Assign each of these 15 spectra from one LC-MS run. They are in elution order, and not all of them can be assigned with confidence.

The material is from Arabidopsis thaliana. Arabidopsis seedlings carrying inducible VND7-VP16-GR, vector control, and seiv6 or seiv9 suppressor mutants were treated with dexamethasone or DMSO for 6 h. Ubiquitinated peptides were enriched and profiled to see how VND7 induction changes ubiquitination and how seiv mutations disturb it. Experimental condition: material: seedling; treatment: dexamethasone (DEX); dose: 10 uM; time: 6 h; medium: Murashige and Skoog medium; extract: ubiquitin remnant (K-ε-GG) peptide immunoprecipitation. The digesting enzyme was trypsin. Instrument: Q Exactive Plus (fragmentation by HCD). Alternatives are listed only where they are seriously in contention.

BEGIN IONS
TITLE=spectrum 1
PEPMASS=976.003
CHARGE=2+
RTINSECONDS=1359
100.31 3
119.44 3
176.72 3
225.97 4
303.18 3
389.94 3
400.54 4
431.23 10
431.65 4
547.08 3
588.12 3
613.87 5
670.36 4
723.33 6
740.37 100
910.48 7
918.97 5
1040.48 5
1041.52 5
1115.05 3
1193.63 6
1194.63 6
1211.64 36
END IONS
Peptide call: unknown

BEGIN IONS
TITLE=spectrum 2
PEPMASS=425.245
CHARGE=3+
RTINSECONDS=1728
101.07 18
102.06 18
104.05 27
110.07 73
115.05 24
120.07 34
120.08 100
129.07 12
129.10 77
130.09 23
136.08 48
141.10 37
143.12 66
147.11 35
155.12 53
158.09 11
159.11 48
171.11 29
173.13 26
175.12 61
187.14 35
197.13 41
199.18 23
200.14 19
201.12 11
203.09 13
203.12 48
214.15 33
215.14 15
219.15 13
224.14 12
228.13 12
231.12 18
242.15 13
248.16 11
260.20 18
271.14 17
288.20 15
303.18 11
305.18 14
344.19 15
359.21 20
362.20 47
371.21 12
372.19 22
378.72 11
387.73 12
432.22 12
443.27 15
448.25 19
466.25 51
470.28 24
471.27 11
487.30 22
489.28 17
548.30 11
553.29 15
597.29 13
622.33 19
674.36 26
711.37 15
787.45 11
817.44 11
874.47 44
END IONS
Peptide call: AAVVGGNVLTSQR picked at isotope +2
How sure: tentative
Fragment annotation: 175.12 [y1], 466.25 [y9++], 874.47 [y8], 214.15 [a3], 101.07 [immonium Q], 344.19 [y10+++], 242.15 [b3], 224.14 [b3-H2O], 158.09 [y1-NH3], 303.18 [y2], 817.44 [y7]

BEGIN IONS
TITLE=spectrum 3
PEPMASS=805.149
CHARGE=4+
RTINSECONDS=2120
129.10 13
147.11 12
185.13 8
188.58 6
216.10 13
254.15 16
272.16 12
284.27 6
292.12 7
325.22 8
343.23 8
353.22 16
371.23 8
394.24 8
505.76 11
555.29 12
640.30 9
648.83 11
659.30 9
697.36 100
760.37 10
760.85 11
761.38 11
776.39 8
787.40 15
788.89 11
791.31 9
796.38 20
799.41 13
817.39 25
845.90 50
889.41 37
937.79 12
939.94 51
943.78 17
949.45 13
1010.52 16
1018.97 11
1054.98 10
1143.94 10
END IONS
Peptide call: LASVPSGGGGGVAVASATSGGGGGGGASAAESK[+114.0429]KEEK picked at isotope +1
How sure: tentative
Could also be: LASVPSGGGGGVAVASATSGGGGGGGASAAESKK[+114.0429]EEK picked at isotope +1 (tentative)
The fragments leave the site open.
Fragment annotation for the leading candidate: 939.94 [y20++], 845.90 [y18++], 889.41 [y19++], 817.39 [y17++], 254.15 [b3-H2O], 353.22 [b4-H2O], 1010.52 [b13], 216.10 [internal GAS], 949.45 [y33+++], 129.10 [y1-H2O], 272.16 [b3], 147.11 [y1], 1018.97 [y22++], 760.37 [y15++], 185.13 [b2], 371.23 [b4], 343.23 [a4]

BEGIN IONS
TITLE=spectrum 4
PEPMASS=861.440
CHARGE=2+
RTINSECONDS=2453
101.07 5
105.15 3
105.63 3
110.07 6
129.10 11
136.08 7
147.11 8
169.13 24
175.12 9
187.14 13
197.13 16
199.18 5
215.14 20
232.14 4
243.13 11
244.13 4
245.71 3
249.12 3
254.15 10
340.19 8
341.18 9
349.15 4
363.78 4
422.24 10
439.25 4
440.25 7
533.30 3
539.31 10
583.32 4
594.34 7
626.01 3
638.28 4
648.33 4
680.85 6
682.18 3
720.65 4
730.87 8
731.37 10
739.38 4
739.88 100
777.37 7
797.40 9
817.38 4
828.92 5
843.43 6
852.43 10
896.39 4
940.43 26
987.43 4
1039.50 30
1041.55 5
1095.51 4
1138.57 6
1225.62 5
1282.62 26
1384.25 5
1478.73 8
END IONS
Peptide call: LEPVGSVVYEDK[+114.0429]SGK picked at isotope +1
How sure: firm
Monoisotopic mass: 1719.8679 Da; Backbone bonds with an ion: 10 of 14; Residues whose order the peaks leave open: L1-E2, G5-S6, K12-G14
Fragment annotation: 739.88 [y13++], 1039.50 [y8], 1282.62 [y11], 940.43 [y7], 169.13 [internal PV-CO], 215.14 [a2], 197.13 [internal PV], 243.13 [b2], 129.10 [y1-H2O], 852.43 [p-NH3++], 254.15 [internal PVG], 731.37 [y13-H2O++ 13C], 539.31 [internal PVGSVV], 341.18 [internal PVGS], 147.11 [y1], 730.87 [y13-H2O++], 340.19 [b3], 136.08 [immonium Y], 777.37 [y6], 440.25 [internal PVGSV], 1138.57 [y9], 648.33 [y5], 533.30 [y4]

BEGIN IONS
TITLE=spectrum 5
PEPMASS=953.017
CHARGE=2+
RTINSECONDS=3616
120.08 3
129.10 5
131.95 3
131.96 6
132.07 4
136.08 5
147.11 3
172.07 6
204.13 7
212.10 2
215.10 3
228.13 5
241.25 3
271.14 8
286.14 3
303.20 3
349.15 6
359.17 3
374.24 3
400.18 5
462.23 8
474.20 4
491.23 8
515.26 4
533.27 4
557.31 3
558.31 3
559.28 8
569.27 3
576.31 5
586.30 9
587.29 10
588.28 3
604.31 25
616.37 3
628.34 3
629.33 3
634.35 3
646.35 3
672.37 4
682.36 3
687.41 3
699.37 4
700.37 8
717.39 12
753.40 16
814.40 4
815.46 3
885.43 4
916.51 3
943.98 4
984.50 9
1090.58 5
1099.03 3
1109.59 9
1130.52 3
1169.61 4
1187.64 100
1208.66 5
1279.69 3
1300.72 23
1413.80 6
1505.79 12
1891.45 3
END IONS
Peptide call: AASFNIIPSSTGAAK[+114.0429]AVGK picked at isotope +1
How sure: firm
Monoisotopic mass: 1903.0163 Da; Backbone bonds with an ion: 12 of 18; Residues whose order the peaks leave open: A1-N5, G12-A13
Fragment annotation: 1187.64 [y12], 604.31 [b6], 1300.72 [y13], 717.39 [b7], 587.29 [b6-NH3], 586.30 [b6-H2O], 491.23 [b5], 700.37 [b7-NH3], 462.23 [internal SFNI], 204.13 [y2], 1413.80 [y14], 349.15 [internal SFN], 228.13 [internal NI], 129.10 [y1-H2O], 1090.58 [y11], 576.31 [a6], 699.37 [b7-H2O], 474.20 [b5-NH3], 943.98 [p-NH3++], 1169.61 [y12-H2O], 916.51 [y9], 616.37 [y5], 120.08 [immonium F], 374.24 [y4], 147.11 [y1], 303.20 [y3], 815.46 [y8], 687.41 [y6], 359.17 [b4-H2O], 212.10 [b3-H2O]

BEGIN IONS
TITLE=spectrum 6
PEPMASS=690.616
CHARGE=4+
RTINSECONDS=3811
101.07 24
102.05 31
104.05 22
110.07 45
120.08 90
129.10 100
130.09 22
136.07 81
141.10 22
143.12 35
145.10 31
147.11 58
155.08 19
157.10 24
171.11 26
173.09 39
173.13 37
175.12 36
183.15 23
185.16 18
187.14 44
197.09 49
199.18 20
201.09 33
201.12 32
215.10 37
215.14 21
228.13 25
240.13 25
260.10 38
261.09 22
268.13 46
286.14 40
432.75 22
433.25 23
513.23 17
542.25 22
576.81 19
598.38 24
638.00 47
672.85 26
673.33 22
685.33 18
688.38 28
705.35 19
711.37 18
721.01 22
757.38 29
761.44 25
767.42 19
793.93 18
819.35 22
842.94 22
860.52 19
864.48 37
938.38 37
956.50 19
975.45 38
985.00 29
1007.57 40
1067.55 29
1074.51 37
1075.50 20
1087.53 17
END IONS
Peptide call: KVVISAPSK[+114.0429]DAPMFVVGVNEHEYK picked at isotope +1
How sure: speculative
Could also be: K[+114.0429]VVISAPSKDAPMFVVGVNEHEYK picked at isotope +1 (speculative)
The fragments leave the site open.
Fragment annotation for the leading candidate: 129.10 [y1-H2O], 120.08 [immonium F], 136.07 [immonium Y], 147.11 [y1], 110.07 [immonium H], 1007.57 [b9-NH3], 975.45 [y8], 1074.51 [y9], 102.05 [immonium E], 598.38 [b6], 542.25 [internal PSK[+114.0429]D], 819.35 [y6], 130.09 [y1-NH3], 842.94 [b15++], 104.05 [immonium M], 721.01 [y18+++], 711.37 [b13-NH3++]

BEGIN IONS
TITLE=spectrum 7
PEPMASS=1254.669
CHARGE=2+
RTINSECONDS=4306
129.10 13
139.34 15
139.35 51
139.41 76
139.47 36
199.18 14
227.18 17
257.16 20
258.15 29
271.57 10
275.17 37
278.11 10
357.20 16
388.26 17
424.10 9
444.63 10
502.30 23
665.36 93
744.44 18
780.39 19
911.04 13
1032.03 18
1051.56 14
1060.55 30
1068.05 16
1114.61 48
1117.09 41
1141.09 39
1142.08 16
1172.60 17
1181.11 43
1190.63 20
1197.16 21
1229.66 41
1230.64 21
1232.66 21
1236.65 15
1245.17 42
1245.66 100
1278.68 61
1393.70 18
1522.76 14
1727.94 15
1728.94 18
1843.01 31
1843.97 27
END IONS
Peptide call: LIFAGK[+114.0429]QLEDGRTLADYNIQK picked at isotope +1
How sure: firm
Monoisotopic mass: 2506.3180 Da; Backbone bonds with an ion: 12 of 20; Residues whose order the peaks leave open: F3-A4, Q7-L8, G11-A15, Y17-N18
Fragment annotation: 1245.66 [p-NH3++], 665.36 [y5], 1278.68 [y11], 1114.61 [b9], 1181.11 [b20++], 1245.17 [p-H2O++], 1229.66 [b10], 1117.09 [b19++], 1141.09 [y19++], 275.17 [y2], 1060.55 [b18++], 258.15 [y2-NH3], 502.30 [b5], 257.16 [y2-H2O], 780.39 [y6], 744.44 [b6], 1032.03 [y17++], 1728.94 [b15 13C], 1393.70 [y12], 1172.60 [b20-NH3++], 227.18 [b2], 388.26 [y3], 1727.94 [b15], 199.18 [a2], 1522.76 [y13], 129.10 [y1-H2O]

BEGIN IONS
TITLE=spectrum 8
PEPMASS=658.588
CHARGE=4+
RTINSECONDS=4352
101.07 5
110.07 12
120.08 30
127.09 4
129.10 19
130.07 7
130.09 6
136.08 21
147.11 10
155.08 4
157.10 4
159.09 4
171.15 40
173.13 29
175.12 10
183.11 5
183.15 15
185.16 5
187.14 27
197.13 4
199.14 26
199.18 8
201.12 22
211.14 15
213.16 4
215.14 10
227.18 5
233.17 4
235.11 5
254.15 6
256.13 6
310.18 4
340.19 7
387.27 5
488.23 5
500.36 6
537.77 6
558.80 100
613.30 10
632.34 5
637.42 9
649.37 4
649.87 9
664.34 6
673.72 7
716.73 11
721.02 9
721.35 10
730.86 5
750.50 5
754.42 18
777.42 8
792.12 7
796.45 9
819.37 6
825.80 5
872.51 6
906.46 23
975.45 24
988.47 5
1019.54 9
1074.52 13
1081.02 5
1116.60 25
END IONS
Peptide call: VVISAPSK[+114.0429]DAPMFVVGVNEHEYK picked at isotope +1
How sure: good
Monoisotopic mass: 2629.3210 Da; Backbone bonds with an ion: 6 of 22; Residues whose order the peaks leave open: I3-A5, P6-V14, G16-E21
Fragment annotation: 171.15 [a2], 120.08 [immonium F], 199.14 [b2], 975.45 [y8], 136.08 [immonium Y], 129.10 [y1-H2O], 1074.52 [y9], 110.07 [immonium H], 147.11 [y1], 613.30 [internal PSK[+114.0429]DA], 721.02 [y18+++], 256.13 [internal SAP], 537.77 [y9++], 130.09 [y1-NH3], 1081.02 [y18++], 488.23 [y8++], 310.18 [y2]

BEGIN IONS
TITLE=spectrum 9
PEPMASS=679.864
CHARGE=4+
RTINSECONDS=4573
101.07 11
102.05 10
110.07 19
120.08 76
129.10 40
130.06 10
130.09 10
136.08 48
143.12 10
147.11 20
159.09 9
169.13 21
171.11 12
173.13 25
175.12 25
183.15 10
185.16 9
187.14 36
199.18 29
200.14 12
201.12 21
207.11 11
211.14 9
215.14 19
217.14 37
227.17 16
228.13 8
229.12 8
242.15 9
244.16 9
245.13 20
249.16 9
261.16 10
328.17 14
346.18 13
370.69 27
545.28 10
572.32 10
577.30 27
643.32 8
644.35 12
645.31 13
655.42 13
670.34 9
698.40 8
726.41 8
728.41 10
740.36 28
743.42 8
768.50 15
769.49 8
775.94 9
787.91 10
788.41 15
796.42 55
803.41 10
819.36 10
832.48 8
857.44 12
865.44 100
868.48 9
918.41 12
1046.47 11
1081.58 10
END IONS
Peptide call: LLEATGISTVPGSGFGQK[+114.0429]EGVFHLR picked at isotope +2
How sure: fair
Fragment annotation: 865.44 [y15++], 120.08 [immonium F], 199.18 [a2], 577.30 [y15+++], 175.12 [y1], 110.07 [immonium H], 227.17 [b2], 788.41 [y13++], 101.07 [immonium Q], 102.05 [immonium E], 728.41 [y6], 1081.58 [y8-H2O], 572.32 [y4], 868.48 [b9-H2O], 698.40 [b7]

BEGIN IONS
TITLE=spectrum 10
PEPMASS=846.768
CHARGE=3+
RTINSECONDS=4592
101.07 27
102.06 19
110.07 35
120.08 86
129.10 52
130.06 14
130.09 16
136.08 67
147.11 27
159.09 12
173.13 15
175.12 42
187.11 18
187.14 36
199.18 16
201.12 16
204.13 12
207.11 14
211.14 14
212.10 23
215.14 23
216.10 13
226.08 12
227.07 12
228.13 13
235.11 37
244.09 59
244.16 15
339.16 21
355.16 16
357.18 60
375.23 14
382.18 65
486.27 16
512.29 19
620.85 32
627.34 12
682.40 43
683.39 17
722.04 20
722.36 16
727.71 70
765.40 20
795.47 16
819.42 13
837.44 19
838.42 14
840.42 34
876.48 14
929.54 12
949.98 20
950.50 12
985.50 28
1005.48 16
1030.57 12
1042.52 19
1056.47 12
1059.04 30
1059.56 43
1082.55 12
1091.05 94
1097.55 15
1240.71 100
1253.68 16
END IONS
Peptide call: QDLPNAM[+15.9949]NAAEITDK[+114.0429]LGLHSLR picked at isotope +1
How sure: firm
Monoisotopic mass: 2536.2704 Da; Backbone bonds with an ion: 12 of 21; Residues whose order the peaks leave open: Q1-D2, N8-I12, T13-K15, G17-L18, S20-L21
Fragment annotation: 1091.05 [y19++], 727.71 [y19+++], 357.18 [b3], 244.09 [b2], 682.40 [y6], 175.12 [y1], 110.07 [immonium H], 840.42 [p-H2O+++], 985.50 [y17++], 101.07 [a1], 339.16 [b3-H2O], 765.40 [y20+++], 949.98 [y16++], 1042.52 [y18++], 512.29 [y4], 102.06 [immonium E], 1253.68 [y10], 795.47 [y7], 375.23 [y3], 876.48 [y15++], 216.10 [a2], 226.08 [b2-H2O], 227.07 [b2-NH3], 1082.55 [y19-NH3++], 627.34 [y10++]

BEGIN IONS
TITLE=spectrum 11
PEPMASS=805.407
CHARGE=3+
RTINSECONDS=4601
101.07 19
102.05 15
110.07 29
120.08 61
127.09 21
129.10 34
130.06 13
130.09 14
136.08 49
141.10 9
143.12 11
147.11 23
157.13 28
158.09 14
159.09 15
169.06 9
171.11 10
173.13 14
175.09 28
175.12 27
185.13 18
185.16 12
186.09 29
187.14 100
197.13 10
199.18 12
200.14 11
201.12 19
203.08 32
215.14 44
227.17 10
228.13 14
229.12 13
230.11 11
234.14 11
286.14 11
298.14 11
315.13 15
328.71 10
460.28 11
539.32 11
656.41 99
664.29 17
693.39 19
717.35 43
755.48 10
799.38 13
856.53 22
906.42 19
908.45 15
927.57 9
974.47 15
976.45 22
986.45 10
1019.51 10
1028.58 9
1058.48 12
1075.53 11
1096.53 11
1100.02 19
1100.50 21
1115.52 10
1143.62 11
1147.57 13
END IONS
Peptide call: AMLDEYYVGDIDTATVPVK[+114.0429]AK picked at isotope +1
How sure: good
Monoisotopic mass: 2412.1883 Da; Backbone bonds with an ion: 8 of 20; Residues whose order the peaks leave open: A1-M2, L3-I11, D12-T13, P17-V18, K19-A20
Fragment annotation: 656.41 [y5], 136.08 [immonium Y], 129.10 [y1-H2O], 203.08 [b2], 175.09 [a2], 147.11 [y1], 856.53 [y7], 201.12 [y2-NH3], 102.05 [immonium E], 130.09 [y1-NH3], 799.38 [p-NH3+++], 1143.62 [y10], 200.14 [y2-H2O], 460.28 [y3], 286.14 [internal GDI], 328.71 [y5++], 755.48 [y6], 927.57 [y8]

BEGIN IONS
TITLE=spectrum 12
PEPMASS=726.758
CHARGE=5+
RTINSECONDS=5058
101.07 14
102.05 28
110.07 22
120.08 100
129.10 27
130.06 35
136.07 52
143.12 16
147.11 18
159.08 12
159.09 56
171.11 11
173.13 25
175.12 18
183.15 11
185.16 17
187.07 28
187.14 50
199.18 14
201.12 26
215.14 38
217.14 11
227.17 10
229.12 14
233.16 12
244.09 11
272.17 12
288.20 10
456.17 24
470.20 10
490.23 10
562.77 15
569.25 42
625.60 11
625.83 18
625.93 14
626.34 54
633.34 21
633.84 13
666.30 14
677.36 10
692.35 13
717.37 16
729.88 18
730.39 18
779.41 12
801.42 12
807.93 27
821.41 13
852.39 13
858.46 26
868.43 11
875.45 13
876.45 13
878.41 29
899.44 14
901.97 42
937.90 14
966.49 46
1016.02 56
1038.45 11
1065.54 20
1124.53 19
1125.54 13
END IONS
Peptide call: NPEDIPWGEAGADFVVESTGVFTDKDK[+114.0429]AAAHLK picked at isotope +1
How sure: speculative
Could also be: NPEDIPWGEAGADFVVESTGVFTDK[+114.0429]DKAAAHLK picked at isotope +1 (speculative); NPEDIPWGEAGADFVVESTGVFTDKDKAAAHLK[+114.0429] picked at isotope +1 (speculative)
The fragments leave the site open.
Fragment annotation for the leading candidate: 120.08 [immonium F], 1016.02 [y18++], 159.09 [immonium W], 966.49 [y17++], 901.97 [y16++], 569.25 [b5], 102.05 [immonium E], 807.93 [y14++], 129.10 [y1-H2O], 858.46 [y15++], 456.17 [b4], 110.07 [immonium H], 1065.54 [y19++], 729.88 [y12++], 147.11 [y1], 666.30 [b6], 852.39 [b7], 779.41 [y13++], 1038.45 [b9], 244.09 [internal GAD], 470.20 [internal PWGE]

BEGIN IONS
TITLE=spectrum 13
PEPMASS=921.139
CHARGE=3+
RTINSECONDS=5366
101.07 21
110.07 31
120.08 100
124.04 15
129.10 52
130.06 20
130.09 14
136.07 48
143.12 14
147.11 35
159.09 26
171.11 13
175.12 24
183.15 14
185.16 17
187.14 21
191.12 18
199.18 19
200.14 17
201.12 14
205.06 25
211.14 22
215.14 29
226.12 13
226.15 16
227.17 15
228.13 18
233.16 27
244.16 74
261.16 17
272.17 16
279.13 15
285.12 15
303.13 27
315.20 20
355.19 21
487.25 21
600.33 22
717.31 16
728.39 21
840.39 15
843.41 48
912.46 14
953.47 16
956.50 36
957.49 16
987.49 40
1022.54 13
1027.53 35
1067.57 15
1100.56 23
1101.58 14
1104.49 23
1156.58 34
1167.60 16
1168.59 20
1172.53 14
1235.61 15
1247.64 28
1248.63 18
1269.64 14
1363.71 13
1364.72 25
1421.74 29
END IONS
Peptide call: STNLDWYK[+114.0429]GPTLLEALDQINEPK picked at isotope +2
How sure: firm
Monoisotopic mass: 2758.3814 Da; Backbone bonds with an ion: 11 of 22; Residues whose order the peaks leave open: S1-N3, L4-W6, Y7-L13, N20-E21
Fragment annotation: 244.16 [y2], 129.10 [y1-H2O], 136.07 [immonium Y], 843.41 [y7], 956.50 [y8], 1027.53 [y9], 147.11 [y1], 1156.58 [y10], 303.13 [b3], 159.09 [immonium W], 1364.72 [y12-H2O], 1104.49 [b8-H2O], 600.33 [y5], 101.07 [immonium Q], 355.19 [y3-H2O], 487.25 [y4], 728.39 [y6], 717.31 [b6], 226.15 [y2-H2O], 285.12 [b3-H2O], 130.09 [y1-NH3]

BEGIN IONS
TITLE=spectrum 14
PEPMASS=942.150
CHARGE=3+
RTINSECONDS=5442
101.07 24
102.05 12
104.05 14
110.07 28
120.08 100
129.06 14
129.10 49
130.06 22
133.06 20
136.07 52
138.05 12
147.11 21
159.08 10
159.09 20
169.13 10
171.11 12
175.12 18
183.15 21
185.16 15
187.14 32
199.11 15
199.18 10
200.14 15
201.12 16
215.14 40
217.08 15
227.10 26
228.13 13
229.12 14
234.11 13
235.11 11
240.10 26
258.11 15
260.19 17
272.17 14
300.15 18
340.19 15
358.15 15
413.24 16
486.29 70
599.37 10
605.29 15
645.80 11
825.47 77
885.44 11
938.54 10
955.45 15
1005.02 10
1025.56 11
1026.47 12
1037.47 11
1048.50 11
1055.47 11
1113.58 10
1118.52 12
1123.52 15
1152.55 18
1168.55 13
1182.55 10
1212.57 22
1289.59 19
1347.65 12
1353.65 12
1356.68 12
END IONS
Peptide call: ELMEK[+114.0429]YFIGELDESSLPEIPELK picked at isotope +1
How sure: good
Monoisotopic mass: 2822.3936 Da; Backbone bonds with an ion: 10 of 22; Residues whose order the peaks leave open: E1-F7, G9-L11, D12-S15, P20-E21
Fragment annotation: 120.08 [immonium F], 825.47 [y7], 486.29 [y4], 136.07 [immonium Y], 129.10 [y1-H2O], 215.14 [a2], 147.11 [y1], 300.15 [internal IGE], 260.19 [y2], 413.24 [y7++], 340.19 [internal LPE], 104.05 [immonium M], 1168.55 [b8], 102.05 [a1], 1356.68 [y12], 1055.47 [b7], 1048.50 [b17++], 1037.47 [b7-H2O], 599.37 [y5], 938.54 [y8]

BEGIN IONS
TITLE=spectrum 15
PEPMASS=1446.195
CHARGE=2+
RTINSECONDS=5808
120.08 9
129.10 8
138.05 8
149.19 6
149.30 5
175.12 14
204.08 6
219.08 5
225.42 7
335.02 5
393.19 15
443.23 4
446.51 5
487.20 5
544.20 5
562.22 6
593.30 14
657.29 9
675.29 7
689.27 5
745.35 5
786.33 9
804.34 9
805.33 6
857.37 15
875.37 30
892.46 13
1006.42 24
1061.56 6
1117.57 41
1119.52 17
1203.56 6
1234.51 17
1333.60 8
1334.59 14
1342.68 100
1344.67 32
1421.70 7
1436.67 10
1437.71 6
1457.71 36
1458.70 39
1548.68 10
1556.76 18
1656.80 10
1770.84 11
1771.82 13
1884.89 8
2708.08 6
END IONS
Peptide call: SMVDELEAMLDVVDPQPQGK[+114.0429]SLSMR picked at isotope +2
How sure: firm
Monoisotopic mass: 2888.3718 Da; Backbone bonds with an ion: 16 of 24; Residues whose order the peaks leave open: S1-M2, V3-E5, P15-Q16, P17-Q18, G19-K20, S21-L22, S23-M24
Fragment annotation: 1342.68 [y11], 1117.57 [y9], 1458.70 [y12 13C], 1457.71 [y12], 875.37 [b8], 1006.42 [b9], 1556.76 [y13], 1234.51 [b11], 393.19 [y3], 857.37 [b8-H2O], 1334.59 [b12 13C], 593.30 [y5], 175.12 [y1], 892.46 [y7], 1770.84 [y15], 1436.67 [p-NH3++], 657.29 [b6-H2O], 786.33 [b7-H2O], 804.34 [b7], 1333.60 [b12], 675.29 [b6], 562.22 [b5], 544.20 [b5-H2O], 219.08 [b2], 487.20 [internal DELE]